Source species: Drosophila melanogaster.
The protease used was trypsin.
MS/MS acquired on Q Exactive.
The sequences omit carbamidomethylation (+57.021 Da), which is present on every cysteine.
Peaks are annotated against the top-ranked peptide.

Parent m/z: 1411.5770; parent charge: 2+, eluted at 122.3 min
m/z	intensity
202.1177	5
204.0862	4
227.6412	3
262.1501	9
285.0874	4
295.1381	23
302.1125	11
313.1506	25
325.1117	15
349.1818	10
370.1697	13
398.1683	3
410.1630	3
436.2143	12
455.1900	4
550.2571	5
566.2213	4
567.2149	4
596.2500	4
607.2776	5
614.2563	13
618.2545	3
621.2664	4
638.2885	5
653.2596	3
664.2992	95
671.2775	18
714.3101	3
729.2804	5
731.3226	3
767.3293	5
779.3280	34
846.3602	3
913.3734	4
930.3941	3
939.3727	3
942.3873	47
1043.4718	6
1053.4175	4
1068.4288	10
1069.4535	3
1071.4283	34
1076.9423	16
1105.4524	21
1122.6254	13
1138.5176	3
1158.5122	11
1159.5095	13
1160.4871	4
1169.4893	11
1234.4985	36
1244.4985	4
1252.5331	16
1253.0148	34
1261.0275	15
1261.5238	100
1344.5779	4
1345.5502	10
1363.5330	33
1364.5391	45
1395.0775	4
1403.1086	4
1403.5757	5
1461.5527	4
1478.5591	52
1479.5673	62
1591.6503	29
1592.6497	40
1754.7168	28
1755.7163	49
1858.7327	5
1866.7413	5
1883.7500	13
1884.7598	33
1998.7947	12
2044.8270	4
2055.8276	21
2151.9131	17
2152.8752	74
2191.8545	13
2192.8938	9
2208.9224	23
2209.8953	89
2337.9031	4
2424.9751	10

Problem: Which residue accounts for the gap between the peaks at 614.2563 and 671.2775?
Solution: The peaks are 57.0212 apart, matching glycine (G) with residue mass 57.0215.

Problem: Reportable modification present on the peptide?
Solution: None.

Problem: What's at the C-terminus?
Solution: Arginine (R)

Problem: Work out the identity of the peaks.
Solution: 262.1501: y2 +SR, 349.1818: y3 +S, 436.2143: y4 +S, 550.2571: y5 +N, 607.2776: y6 +G, 664.2992: y7 +G, 779.3280: y8 +D, 942.3873: y9 +Y, 1071.4283: y10 +E, 1234.4985: y11 +Y, 1363.5330: y12 +E, 1478.5591: y13 +D, 1591.6503: y14 +I, 1754.7168: y15 +Y, 1883.7500: y16 +E, 1261.0275: y23 2+, 302.1125: b2 +WD, 614.2563: b5 +PSQ, 671.2775: b6 +G, 1068.4288: b10, 1344.5779: b12 +YI, 1053.4175: y10-H2O, 1461.5527: y13-NH3, 1866.7413: y16-NH3, 2191.8545: y20-NH3, 596.2500: b5-H2O, 653.2596: b6-H2O, 295.1381: int(PSQ-H2O), 313.1506: int(PSQ), 370.1697: int(PSQG), 398.1683: int(PGNE), 1364.5391: y12 iso1, 1479.5673: y13 iso1, 1592.6497: y14 iso1, 1755.7163: y15 iso1

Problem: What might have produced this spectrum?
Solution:
1) WDPSQGPGNEYIDEYEYDGGNSSSR - 99%

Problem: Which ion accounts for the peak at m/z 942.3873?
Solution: m/z 942.3873 represents y9, namely the last 9 residues (YDGGNSSSR), charge 1+.

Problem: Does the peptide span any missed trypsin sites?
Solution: No, none.

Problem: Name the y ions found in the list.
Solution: y2, y3, y4, y5, y6, y7, y8, y9, y10, y11, y12, y13, y14, y15, y16 and y23.

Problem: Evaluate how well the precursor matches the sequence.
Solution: A theoretical m/z of 1411.5761 puts the error at +0.7 ppm.